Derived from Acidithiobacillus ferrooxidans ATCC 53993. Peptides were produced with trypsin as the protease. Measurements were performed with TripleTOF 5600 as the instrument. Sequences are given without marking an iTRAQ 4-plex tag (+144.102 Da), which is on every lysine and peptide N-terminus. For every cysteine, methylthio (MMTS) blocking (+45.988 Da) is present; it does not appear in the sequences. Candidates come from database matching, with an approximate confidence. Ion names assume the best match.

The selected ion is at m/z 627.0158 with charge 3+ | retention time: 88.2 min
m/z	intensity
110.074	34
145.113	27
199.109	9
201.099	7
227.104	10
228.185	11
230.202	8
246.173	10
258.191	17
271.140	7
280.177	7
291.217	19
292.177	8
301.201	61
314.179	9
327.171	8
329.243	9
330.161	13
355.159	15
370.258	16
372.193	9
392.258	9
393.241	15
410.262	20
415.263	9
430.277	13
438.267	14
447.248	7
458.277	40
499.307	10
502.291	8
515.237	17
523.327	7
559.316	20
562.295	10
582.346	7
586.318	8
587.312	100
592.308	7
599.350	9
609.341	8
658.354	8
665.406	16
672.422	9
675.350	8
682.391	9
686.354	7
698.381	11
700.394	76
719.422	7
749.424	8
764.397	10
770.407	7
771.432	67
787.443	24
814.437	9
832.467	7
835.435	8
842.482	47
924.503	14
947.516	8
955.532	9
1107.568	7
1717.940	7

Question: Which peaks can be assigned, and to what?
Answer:
mz,ion
110.074,H immonium
230.202,a1
258.191,b1
271.140,y3-18
355.159,int(PEQ)
370.258,int(KP)
410.262,int(HK)
430.277,a3
458.277,b3
515.237,y5
559.316,a4
587.312,b4
682.391,b5-18
700.394,b5
770.407,y6-17
771.432,b6
787.443,y6
842.482,b7
924.503,y7

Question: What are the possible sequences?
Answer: LAEELAAIHKPEQAA
ID confidence: 0.99

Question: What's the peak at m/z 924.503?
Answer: m/z: 924.503 | Ion: y7 | Description: the last 7 residues (HKPEQAA), charge 1+

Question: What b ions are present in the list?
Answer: b1, b3, b4, b5, b6 and b7.

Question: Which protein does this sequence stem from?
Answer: Addiction module antidote protein, HigA family (higA, A0A2W1KM70), residues 91 to 105.

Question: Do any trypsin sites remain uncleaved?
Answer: No.